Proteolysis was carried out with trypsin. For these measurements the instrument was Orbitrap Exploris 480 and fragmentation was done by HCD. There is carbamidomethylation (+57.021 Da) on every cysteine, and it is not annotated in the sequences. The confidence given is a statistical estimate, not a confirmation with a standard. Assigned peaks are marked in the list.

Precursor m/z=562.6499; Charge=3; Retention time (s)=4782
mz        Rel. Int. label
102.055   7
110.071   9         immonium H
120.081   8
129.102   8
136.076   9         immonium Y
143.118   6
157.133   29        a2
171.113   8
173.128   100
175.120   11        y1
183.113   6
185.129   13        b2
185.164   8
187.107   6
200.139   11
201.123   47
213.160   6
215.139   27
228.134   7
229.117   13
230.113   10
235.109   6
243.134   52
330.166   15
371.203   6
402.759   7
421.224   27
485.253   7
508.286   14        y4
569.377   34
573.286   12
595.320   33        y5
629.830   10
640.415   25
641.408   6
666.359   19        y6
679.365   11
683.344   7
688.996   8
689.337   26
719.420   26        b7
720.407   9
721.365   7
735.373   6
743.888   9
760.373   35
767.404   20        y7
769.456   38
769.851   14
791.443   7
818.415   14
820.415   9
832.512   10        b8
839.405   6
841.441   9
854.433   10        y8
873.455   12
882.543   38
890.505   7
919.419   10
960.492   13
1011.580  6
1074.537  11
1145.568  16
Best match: LALHGLNLSTASGYLR
ID confidence: 99%
Molecular formula: C75H124N22O22 | Calculated mass: 1684.9261 Da | Precursor error: +1.1 ppm | Backbone bonds with an ion: 8 of 15 | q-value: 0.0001
Likely interfering peptide: SLEVIANSLAGFNHSK, 3+, precursor 562.96. Ions: 201.123 -> b2; 330.166 -> b3; 371.203 -> y3; 689.337 -> y6; 760.373 -> y7; 873.455 -> y8; 960.492 -> y9; 1074.537 -> y10; 1145.568 -> y11